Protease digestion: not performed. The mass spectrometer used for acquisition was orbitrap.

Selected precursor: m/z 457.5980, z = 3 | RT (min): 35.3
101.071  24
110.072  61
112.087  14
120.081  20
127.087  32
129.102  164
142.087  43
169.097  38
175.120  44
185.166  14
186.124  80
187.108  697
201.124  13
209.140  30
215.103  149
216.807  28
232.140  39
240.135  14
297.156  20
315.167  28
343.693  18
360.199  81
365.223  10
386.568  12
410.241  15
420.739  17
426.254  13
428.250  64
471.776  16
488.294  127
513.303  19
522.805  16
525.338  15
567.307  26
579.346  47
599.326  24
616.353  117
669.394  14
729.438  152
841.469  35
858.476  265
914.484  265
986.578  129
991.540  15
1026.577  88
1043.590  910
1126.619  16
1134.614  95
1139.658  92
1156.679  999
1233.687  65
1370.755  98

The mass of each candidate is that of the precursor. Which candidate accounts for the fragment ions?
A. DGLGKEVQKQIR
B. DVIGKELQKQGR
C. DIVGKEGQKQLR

B

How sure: very strong
Fragment annotation: 1156.679: y10; 1043.590: y9; 187.108: a2; 858.476: y7; 729.438: y6; 215.103: b2; 986.578: y8; 488.294: y4; 616.353: y5; 1139.658: b10; 1026.577: y9-NH3; 360.199: y3; 186.124: int GK; 428.250: int IGKE; 175.120: y1; 232.140: y2; 315.167: int GKE; 101.071: Q immonium; 599.326: y5-NH3; 297.156: int GKE-H2O; 513.303: b5; 420.739: y7-H2O++; 112.087: R-NH3 immonium; 365.223: y6++